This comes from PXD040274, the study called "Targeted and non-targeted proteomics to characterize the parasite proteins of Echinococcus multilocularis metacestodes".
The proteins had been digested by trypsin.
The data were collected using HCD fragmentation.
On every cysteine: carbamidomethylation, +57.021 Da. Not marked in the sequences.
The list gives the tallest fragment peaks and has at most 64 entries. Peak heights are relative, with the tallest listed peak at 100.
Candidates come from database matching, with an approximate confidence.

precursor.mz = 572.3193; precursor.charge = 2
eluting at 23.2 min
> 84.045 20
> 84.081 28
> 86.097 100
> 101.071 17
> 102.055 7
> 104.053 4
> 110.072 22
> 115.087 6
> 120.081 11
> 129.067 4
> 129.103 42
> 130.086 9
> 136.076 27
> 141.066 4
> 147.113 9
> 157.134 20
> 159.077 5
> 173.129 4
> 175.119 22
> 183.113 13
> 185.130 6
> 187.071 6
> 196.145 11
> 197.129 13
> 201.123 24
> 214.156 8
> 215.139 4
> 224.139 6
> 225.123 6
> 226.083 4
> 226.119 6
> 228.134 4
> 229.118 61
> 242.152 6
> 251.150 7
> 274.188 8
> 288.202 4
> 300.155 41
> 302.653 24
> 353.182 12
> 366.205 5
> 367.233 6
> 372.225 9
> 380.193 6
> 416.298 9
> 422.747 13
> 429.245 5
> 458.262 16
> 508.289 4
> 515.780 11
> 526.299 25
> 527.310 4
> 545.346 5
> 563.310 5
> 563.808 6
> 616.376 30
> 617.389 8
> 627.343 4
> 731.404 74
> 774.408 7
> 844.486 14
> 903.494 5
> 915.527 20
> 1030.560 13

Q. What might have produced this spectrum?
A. IDAIDAEKLR [highly likely, 90%]

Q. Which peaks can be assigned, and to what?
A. 84.045 imm. E-H2O; 84.081 imm. K-NH3; 86.097 imm. L/I; 102.055 imm. E; 157.134 internal AI-CO; 159.077 internal DA-CO; 175.119 y1; 185.130 internal AI; 187.071 internal DA; 201.123 a2; 229.118 b2; 288.202 y2; 300.155 b3; 366.205 y6(2+); 416.298 y3; 422.747 y7(2+); 458.262 y8(2+); 515.780 y9(2+); 545.346 y4; 563.310 precursor-H2O(2+); 563.808 precursor-NH3(2+); 616.376 y5; 731.404 y6; 844.486 y7; 915.527 y8; 1030.560 y9